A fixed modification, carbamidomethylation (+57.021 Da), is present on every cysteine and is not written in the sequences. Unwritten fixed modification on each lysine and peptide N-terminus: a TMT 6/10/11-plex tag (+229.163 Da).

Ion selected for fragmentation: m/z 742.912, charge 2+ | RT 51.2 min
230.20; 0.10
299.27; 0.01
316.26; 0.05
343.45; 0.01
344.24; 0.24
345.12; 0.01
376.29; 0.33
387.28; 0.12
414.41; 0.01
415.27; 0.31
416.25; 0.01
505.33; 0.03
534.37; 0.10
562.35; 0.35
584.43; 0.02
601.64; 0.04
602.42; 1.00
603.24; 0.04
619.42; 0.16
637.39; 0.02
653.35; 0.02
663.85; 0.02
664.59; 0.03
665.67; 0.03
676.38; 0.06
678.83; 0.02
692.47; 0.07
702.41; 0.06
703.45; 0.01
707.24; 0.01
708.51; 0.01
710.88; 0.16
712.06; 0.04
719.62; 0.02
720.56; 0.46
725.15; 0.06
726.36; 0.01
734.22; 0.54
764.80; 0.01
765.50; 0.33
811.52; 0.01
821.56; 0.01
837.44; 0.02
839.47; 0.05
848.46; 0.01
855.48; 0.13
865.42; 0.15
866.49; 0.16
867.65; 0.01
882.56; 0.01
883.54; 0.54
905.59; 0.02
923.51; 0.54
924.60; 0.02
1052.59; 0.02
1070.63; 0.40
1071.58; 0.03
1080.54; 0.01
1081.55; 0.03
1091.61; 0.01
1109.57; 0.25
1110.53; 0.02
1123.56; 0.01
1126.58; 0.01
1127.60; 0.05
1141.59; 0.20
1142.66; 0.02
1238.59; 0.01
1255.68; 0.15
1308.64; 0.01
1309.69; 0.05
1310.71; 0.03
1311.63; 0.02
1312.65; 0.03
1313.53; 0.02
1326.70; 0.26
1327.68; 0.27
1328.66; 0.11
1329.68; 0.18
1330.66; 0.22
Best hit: NAFGTYPEK
Probability correct: 99%
Theoretical neutral mass: 1483.8077 Da; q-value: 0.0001; From protein: Transcription factor 7 (TCF7, P36402); Residues: 363-371; Taxon: Homo sapiens; Observed mass: 1483.809 Da
Ion assignments:
y3 602.42
b6 883.54
precursor-H2O²⁺ 734.22
y6 923.51
b5 720.56
y7 1070.63
b3 562.35
y4 765.50
y1 376.29
b2 415.27
b8 1109.57
b1 344.24
y8 1141.59
y5 866.49
b4 619.42
b6-H2O 865.42
a6 855.48
a2 387.28
a3 534.37
a5 692.47
b5-H2O 702.41
a1 316.26
y3 M+1 603.24
y2 505.33
a8 1081.55
y7 M+1 1071.58
y6-H2O 905.59
y7-H2O 1052.59
y6 M+1 924.60
b8 M+1 1110.53
y8 M+1 1142.66
y5 M+1 867.65
b2 M+1 416.25

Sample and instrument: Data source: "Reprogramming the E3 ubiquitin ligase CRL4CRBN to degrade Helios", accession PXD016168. Taxonomy: Homo sapiens. Experimental condition: run type: fraction series; strain: Jurkat; material: cells; health: T-cell acute lymphoblastic leukemia cell line; time: 4 hours; tmt channels: vehicle (DMSO) x3, ALV1 1 µM, ALV2 1 µM; fraction: 3. Digested with trypsin. The mass spectrometer used was Orbitrap Fusion Lumos, with CID as the fragmentation method. Fragment m/z values are accurate only to about 0.5.